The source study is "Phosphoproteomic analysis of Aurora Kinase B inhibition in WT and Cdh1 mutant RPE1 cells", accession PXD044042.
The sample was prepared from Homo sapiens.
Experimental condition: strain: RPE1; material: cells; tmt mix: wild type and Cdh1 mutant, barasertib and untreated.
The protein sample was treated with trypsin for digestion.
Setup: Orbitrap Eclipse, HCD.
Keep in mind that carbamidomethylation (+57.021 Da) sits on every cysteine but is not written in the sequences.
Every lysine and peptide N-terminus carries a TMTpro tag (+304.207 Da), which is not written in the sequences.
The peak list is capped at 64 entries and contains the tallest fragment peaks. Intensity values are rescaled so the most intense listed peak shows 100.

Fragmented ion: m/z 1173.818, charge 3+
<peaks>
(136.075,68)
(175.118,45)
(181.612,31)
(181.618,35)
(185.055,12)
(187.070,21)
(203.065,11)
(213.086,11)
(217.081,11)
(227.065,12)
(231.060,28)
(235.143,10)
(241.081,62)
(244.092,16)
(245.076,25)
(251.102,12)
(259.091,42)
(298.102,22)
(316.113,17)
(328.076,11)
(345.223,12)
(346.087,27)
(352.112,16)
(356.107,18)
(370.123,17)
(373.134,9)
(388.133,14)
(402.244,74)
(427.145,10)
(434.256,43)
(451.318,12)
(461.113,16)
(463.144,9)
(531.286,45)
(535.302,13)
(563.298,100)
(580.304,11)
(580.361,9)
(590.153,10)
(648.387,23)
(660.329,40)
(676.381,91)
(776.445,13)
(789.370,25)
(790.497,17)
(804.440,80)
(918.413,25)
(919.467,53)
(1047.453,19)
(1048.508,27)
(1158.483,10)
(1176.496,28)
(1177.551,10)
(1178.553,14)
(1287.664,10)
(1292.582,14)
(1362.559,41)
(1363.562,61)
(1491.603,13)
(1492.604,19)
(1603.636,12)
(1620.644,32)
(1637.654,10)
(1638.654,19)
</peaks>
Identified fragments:
136.075	imm. Y
175.118	y1
244.092	int(EGG)
298.102	int(EEG-H2O)
316.113	int(EEG)
345.223	y3
346.087	int(DDD)
370.123	int(EEE-H2O)
373.134	int(QDE)
388.133	int(EEE)
402.244	y4
434.256	b1
461.113	int(DDDD)
531.286	y5
660.329	y6
789.370	y7
918.413	y8
919.467	b5
1047.453	y9
1048.508	b6
1158.483	y10-H2O
1176.496	y10
1491.603	y13
1492.604	y13 isotope
1620.644	y14
Top hit: EIQDEEDDDDYVEEGEEEEEEEEGGLR (0.95)
Mods: only the fixed ones
Formula: C136[13C]7H212N32[15N]2O69
Calculated monoisotopic mass: 3518.4301 Da
Explained intensity: 43%
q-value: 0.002
Source protein: Acidic leucine-rich nuclear phosphoprotein 32 family member E (ANP32E, Q9BTT0)
Observed mass: 3518.432 Da